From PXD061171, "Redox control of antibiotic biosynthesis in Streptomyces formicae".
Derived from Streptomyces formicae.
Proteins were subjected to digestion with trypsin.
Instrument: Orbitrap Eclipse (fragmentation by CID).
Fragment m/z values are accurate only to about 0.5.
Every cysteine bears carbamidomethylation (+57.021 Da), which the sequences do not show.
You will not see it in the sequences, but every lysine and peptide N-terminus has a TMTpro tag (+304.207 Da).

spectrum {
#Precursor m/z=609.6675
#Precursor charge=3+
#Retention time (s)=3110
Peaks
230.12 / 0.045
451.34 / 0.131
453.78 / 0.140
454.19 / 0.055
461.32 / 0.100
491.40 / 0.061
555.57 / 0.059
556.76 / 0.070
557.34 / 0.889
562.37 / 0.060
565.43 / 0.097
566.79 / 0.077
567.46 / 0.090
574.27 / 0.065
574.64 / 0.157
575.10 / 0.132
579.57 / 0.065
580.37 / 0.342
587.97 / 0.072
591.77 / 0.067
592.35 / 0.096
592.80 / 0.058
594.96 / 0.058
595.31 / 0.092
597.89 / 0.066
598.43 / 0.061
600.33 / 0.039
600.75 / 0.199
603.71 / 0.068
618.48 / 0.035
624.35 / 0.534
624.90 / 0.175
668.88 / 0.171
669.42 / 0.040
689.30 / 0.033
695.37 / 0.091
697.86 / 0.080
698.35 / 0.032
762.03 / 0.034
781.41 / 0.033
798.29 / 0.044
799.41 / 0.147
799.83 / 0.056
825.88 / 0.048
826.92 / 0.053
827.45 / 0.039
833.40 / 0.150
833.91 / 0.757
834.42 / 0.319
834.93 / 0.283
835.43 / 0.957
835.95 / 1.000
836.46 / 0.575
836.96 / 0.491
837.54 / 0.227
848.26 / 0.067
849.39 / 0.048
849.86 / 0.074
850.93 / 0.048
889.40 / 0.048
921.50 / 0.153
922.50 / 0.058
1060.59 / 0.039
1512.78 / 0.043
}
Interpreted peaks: b8^2 (624.35), y2 (580.37), y9^2 (668.88), y5 (921.50), b5^2 (453.78), y1 (451.34), y5^2 (461.32), b2 (592.35), y3 (695.37), b7^2 (566.79), b1 (491.40), y2-18 (562.37), y5 iso1 (922.50), y6-17 (1060.59), y8^2 (618.48)
First choice: WTASRPEDEK, 99%
PTMs: only the fixed ones
Molecular formula: C68[13C]14H129N17[15N]4O25
Theoretical neutral mass: 1825.9820 Da
Precursor error: -0.7 ppm
Bonds covered: 6 of 9
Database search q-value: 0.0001
Protein: Probable dual-specificity RNA methyltransferase RlmN (rlmN, A0A291QH92)
Position in protein: 324-333
Species: Streptomyces formicae
Neutral mass: 1825.981 Da
Order taken from the database: A3-R5, P6-E7